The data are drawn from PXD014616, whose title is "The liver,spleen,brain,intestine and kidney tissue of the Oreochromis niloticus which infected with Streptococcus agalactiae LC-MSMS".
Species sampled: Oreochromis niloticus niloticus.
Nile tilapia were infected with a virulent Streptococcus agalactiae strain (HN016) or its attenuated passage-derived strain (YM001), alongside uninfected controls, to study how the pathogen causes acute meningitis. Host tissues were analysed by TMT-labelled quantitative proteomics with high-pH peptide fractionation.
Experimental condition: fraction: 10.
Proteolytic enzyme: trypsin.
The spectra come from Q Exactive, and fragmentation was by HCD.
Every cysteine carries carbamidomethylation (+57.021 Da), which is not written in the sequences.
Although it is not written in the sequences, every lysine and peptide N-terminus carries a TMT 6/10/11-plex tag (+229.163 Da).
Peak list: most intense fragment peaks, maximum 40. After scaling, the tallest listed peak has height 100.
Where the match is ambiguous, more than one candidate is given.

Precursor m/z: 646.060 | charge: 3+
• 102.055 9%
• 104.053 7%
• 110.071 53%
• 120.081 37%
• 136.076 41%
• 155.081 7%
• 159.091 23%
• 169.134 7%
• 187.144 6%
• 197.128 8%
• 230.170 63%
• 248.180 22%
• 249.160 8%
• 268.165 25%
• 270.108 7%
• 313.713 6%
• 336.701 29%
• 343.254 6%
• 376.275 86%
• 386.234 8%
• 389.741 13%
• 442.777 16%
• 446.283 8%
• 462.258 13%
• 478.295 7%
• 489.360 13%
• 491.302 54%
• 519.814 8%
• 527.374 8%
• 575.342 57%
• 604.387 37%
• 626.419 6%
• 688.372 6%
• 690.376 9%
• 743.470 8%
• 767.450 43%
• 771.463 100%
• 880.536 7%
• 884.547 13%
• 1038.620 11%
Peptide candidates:
1) MTLPVIATLYLDK [almost certain, 99%]
Formula: C85[13C]8H156N16[15N]2O23S
Bonds covered: 9 of 12
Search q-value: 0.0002
Peak annotations:
376.275 → y_1
491.302 → y_2
604.387 → y_3
767.450 → y_4
880.536 → y_5
462.258 → b_2
575.342 → b_3
771.463 → b_5
884.547 → b_6
1038.620 → b_8-H2O
743.470 → a_5
169.134 → PV-CO internal
197.128 → PV internal
104.053 → immonium M
136.076 → immonium Y
230.170 → whole tag